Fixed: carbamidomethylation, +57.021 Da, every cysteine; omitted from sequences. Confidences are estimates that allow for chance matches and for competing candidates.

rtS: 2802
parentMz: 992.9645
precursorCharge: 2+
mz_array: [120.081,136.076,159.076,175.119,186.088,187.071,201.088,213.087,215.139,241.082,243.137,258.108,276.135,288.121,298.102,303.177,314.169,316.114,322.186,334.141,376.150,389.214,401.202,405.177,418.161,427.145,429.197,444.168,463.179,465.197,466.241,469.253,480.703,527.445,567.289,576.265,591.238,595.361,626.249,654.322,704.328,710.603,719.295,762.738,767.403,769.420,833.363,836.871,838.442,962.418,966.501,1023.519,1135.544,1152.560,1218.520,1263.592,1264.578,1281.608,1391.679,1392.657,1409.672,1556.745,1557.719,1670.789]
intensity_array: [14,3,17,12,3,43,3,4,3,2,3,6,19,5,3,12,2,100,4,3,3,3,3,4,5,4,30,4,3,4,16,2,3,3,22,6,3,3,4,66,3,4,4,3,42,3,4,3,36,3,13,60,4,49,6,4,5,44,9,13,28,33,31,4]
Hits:
1. DAEIFQEEGQALSTYQR | 99%
Molecular formula: C85H129N23O32
Precursor mass error: -1.5 ppm
Matched intensity: 85%
Cleavages seen: 15 of 16
Species: Homo sapiens
Measured neutral mass: 1983.914 Da
Fragment assignments: {"316.114": "b3", "654.322": "y5", "1023.519": "y9", "1152.560": "y10", "1281.608": "y11", "187.071": "b2", "767.403": "y6", "838.442": "y7", "1556.745": "y13", "429.197": "b4", "1409.672": "y12", "567.289": "y4", "276.135": "internal FQ", "159.076": "a2", "466.241": "y3", "120.081": "imm. F", "1392.657": "y12-17", "966.501": "y8", "175.119": "y1", "303.177": "y2", "1218.520": "b11", "258.108": "internal QE", "576.265": "b5", "1264.578": "y11-17", "288.121": "a3", "833.363": "b7", "1263.592": "y11-18", "405.177": "internal FQE", "1135.544": "y10-17", "401.202": "a4", "201.088": "internal AE", "962.418": "b8", "136.076": "imm. Y", "298.102": "b3-18", "704.328": "b6", "186.088": "internal GQ", "314.169": "internal AEI"}

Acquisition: Organism of origin: Homo sapiens. MS2 fragmentation method: HCD.